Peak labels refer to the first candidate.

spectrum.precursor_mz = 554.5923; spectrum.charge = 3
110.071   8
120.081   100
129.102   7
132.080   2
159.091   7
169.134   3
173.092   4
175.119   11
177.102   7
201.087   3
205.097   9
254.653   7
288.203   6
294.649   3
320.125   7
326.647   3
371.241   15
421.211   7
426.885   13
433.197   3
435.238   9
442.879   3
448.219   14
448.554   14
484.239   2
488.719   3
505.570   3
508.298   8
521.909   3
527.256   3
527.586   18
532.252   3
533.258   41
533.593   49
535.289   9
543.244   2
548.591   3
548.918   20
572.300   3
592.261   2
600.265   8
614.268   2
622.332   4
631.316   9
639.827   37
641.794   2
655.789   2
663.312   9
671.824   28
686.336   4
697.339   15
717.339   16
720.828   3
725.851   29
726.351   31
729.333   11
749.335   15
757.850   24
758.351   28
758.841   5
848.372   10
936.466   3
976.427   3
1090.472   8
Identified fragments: 110.07 = imm. H | 120.08 = imm. F | 159.09 = imm. W | 175.12 = y1 | 177.10 = a2 | 205.10 = b2 | 288.20 = y2 | 320.13 = b3 | 371.24 = y3-CH4SO | 435.24 = y3 | 448.22 = y10+++ | 448.55 = y10+++ iso1 | 488.72 = b8++ | 505.57 = y12+++ | 508.30 = y4-CH4SO | 533.26 = prec-CH4SO+++ | 533.59 = prec-CH4SO+++ iso1 | 548.59 = prec-H2O+++ | 548.92 = prec-NH3+++ | 572.30 = y4 | 614.27 = b10++ | 639.83 = y10-CH4SO++ | 663.31 = y10-NH3++ | 671.82 = y10++ | 686.34 = y5 | 697.34 = y11-CH4SO++ | 720.83 = y11-NH3++ | 725.85 = y12-CH4SO++ | 726.35 = y12-CH4SO++ iso1 | 729.33 = y11++ | 749.34 = y12-NH3++ | 757.85 = y12++ | 758.35 = y12++ iso1 | 848.37 = b7 | 936.47 = y8-CH4SO | 976.43 = b8 | 1090.47 = b9
Proposed peptides:
1. FGDWRGEQNHM(ox)IR	0.99
Modifications: oxidation on M11; Molecular formula: C71H104N24O21S; Calculated monoisotopic mass: 1660.7529 Da; Mass error: +1.3 ppm; Intensity explained: 80%; Observed mass: 1660.755 Da; Order not shown by the fragments: W4-E7

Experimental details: The material is from Homo sapiens. Digestion protease: trypsin. Peptide fragmentation: HCD.